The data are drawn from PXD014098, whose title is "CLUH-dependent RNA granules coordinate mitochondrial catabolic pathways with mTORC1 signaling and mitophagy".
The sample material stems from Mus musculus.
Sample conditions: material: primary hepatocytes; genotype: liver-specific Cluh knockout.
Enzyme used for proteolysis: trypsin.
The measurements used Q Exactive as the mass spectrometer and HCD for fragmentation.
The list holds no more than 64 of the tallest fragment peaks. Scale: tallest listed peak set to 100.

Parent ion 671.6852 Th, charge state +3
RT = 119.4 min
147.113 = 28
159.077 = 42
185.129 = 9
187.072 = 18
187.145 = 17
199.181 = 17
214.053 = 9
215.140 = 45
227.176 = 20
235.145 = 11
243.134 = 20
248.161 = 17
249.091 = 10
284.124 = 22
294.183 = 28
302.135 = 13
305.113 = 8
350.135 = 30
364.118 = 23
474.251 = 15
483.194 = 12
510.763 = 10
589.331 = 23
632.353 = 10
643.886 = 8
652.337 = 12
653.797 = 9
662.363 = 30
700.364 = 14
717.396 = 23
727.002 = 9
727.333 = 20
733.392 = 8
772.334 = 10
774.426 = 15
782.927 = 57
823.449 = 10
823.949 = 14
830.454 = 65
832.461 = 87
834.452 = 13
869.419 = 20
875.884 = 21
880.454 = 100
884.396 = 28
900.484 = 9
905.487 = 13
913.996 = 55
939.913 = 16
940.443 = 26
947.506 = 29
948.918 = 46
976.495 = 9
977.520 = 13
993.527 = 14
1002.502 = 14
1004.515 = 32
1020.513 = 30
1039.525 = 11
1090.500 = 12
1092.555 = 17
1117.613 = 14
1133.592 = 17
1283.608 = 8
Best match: DAYVSRLNTIYQNNLTK [confident, 99%]
Formula: C88H141N25O29; Error: +0.5 ppm; Backbone bonds with an ion: 9 of 16; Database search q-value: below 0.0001; Organism: Mus musculus; Neutral mass: 2012.034 Da
Fragment matches: y1 (147.113); a2 (159.077); b2 (187.072); int. TI-CO (187.145); int. TI (215.140); y2 (248.161); b3 (350.135); b9++ (510.763); y5 (589.331); y6-NH3 (700.364); y6 (717.396); y13++ (782.927); y14-H2O++ (823.449); y14-NH3++ (823.949); y14++ (832.461); y7 (880.454); y15-NH3++ (905.487); y15++ (913.996); b9-H2O (1002.502); b9 (1020.513); b10 (1133.592)